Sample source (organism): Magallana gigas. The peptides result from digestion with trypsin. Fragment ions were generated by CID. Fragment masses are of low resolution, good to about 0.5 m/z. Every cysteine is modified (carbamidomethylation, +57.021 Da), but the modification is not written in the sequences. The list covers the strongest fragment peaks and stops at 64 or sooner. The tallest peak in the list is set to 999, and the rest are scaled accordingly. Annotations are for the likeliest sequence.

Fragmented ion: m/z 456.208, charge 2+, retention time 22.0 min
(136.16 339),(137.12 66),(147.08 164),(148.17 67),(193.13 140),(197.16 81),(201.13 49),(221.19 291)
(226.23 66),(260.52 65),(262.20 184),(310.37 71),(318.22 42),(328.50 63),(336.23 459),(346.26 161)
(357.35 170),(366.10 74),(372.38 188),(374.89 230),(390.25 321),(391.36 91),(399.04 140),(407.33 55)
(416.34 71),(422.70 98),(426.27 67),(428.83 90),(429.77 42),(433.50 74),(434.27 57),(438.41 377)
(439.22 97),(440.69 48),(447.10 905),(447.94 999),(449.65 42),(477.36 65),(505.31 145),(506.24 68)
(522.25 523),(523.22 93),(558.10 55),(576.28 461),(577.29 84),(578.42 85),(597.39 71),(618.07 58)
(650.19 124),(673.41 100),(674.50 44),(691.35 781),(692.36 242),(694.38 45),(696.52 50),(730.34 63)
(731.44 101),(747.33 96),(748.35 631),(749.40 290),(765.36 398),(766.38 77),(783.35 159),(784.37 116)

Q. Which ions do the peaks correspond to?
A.
  147.08 y1+
  193.13 a2+
  221.19 b2+
  262.20 y2+
  318.22 b3-H2O+
  336.23 b3+
  346.26 y6++
  374.89 y7++
  390.25 y3+
  391.36 y3+ isotope
  407.33 b4+
  447.10 parent-H2O++
  505.31 y4+
  522.25 b5+
  523.22 b5+ isotope
  576.28 y5+
  577.29 y5+ isotope
  650.19 b6+
  691.35 y6+
  692.36 y6+ isotope
  730.34 y7-H2O+
  747.33 b7-H2O+
  748.35 y7+
  749.40 y7+ isotope
  765.36 b7+
  766.38 b7+ isotope

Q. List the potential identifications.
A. YGDADKDK
Assignment confidence: 0.99

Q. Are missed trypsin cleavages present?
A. The number of missed sites is 1: after K6.

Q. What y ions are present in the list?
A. y1, y2, y3, y4, y5, y6 and y7.

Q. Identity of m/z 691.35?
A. The ion observed at m/z 691.35 is y6+. It represents the last 6 residues (DADKDK), charge 1+.